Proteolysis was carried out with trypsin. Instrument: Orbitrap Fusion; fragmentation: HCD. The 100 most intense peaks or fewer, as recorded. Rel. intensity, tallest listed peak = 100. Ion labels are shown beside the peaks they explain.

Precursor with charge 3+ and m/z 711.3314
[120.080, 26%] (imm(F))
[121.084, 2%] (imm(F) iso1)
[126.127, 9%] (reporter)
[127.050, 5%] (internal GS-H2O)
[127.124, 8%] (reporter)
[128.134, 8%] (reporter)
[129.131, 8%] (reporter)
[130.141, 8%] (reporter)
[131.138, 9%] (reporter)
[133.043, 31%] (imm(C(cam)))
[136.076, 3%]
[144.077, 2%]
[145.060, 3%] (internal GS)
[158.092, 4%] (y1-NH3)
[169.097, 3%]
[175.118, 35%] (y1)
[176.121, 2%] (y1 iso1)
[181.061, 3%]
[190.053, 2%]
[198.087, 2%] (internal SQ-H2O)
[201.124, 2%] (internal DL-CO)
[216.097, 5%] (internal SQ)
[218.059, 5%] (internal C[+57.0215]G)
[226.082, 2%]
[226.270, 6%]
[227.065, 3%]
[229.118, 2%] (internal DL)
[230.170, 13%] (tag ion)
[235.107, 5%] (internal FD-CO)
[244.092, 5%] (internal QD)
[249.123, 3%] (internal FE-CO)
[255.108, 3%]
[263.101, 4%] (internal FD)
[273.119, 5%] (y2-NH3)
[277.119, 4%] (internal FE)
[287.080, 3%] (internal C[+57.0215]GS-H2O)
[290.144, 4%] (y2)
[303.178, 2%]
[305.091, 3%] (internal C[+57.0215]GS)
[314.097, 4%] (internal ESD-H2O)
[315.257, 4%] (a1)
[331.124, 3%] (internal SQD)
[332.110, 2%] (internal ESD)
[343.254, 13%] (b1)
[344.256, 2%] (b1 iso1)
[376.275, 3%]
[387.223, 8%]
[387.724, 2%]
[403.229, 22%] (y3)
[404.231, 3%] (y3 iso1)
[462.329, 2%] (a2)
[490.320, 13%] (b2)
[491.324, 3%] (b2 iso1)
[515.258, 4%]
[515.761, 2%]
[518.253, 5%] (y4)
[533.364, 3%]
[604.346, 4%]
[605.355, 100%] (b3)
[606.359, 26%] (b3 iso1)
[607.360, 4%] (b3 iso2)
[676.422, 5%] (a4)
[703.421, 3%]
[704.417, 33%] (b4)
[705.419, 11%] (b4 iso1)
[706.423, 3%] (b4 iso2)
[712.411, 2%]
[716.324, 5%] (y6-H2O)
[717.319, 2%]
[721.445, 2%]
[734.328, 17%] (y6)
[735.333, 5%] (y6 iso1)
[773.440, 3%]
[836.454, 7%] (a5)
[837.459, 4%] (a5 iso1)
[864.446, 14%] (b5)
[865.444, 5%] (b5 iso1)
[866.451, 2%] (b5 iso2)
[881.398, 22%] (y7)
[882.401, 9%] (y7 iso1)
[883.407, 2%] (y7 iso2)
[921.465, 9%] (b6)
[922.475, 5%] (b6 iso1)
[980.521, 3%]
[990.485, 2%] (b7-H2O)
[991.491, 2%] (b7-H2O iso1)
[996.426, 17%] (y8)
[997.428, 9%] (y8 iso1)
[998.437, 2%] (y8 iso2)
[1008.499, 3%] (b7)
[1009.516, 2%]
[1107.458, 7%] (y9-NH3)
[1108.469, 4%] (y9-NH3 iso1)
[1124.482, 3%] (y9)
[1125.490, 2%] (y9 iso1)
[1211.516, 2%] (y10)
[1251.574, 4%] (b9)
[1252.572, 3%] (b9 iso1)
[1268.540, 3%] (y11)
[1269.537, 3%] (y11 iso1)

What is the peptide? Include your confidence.
[+229.1629]-LFDVC[+57.0215]GSQDFESDLDR (0.99)

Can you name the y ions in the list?
y1, y2, y3, y4, y6, y7, y8, y9, y10 and y11.